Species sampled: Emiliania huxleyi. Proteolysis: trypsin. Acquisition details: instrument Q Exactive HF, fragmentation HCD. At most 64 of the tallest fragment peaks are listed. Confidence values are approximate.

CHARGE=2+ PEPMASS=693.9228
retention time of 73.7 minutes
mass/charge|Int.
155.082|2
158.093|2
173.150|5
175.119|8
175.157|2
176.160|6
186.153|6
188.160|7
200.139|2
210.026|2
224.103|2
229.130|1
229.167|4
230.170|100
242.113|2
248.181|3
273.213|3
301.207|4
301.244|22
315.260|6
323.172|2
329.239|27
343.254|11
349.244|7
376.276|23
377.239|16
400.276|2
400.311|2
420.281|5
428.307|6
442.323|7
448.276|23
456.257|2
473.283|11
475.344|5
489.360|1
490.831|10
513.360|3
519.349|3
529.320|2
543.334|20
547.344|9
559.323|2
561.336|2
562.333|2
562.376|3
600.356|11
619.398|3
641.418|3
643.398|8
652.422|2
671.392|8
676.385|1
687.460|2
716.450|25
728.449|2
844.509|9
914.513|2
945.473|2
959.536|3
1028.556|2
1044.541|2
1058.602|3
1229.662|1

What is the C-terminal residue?
The residue is lysine (K).

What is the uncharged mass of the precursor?
From (m/z − 1.00728) × 2 we get 1385.831 Da.

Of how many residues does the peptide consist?
Number of residues: 10.

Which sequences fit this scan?
  (tmt)-VVDGAPGSVK(tmt) (99%)

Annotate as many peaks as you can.
230.170: tag ion, 329.239: b_1, 716.450: y_5, 376.276: y_1, 301.244: a_1, 543.334: b_3, 600.356: b_4, 844.509: y_7, 643.398: a_5, 671.392: b_5, 428.307: b_2, 475.344: y_2, 562.376: y_3, 959.536: y_8, 1058.602: y_9, 619.398: y_4, 400.311: a_2, 224.103: int(PGS-18), 242.113: int(PGS)

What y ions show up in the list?
y1, y2, y3, y4, y5, y7, y8 and y9.